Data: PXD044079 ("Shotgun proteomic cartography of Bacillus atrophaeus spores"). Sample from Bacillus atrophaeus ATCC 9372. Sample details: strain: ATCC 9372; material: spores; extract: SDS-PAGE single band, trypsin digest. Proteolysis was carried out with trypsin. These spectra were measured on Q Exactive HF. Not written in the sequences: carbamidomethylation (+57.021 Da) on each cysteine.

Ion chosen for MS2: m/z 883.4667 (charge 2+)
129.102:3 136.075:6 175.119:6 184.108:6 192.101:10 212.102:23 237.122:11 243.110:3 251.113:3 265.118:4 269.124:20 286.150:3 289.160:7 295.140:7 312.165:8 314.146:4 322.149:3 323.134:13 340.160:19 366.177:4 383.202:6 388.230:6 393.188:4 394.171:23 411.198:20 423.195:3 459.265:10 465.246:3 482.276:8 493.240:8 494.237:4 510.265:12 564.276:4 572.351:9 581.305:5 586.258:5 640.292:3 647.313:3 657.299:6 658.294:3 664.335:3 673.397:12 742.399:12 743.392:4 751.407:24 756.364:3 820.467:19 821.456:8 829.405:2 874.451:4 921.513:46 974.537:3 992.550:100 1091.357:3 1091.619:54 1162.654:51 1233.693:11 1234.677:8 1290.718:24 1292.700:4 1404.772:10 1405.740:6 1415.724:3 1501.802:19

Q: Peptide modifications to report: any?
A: Negative.

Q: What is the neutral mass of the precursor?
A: 1764.919 Da [(m/z − 1.00728) × 2].

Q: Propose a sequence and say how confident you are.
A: YTPNGAAVATFTLAVNR
Probability correct: 99%

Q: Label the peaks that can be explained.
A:
mz,ion
136.08,imm(Y)
175.12,y1
184.11,PN-CO internal
212.10,PN internal
237.12,a2
243.11,NGA internal
265.12,b2
269.12,PNG internal
289.16,y2
314.15,NGAA internal
340.16,PNGA internal
388.23,y3
411.20,PNGAA internal
459.27,y4
510.27,PNGAAV internal
572.35,y5
586.26,b6-H2O
657.30,b7-H2O
673.40,y6
742.40,y15-H2O(2+)
751.41,y15(2+)
756.36,b8-H2O
820.47,y7
874.45,precursor-H2O(2+)
921.51,y8
974.54,y9-H2O
992.55,y9
1091.62,y10
1162.65,y11
1233.69,y12
1290.72,y13
1501.80,y15

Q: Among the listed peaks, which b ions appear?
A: b2.

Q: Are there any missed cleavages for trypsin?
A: No.

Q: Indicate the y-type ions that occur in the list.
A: y1, y2, y3, y4, y5, y6, y7, y8, y9, y10, y11, y12, y13 and y15.

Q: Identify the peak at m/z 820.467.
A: Assignment for m/z 820.467: y7, i.e. the last 7 residues (FTLAVNR), charge 1+.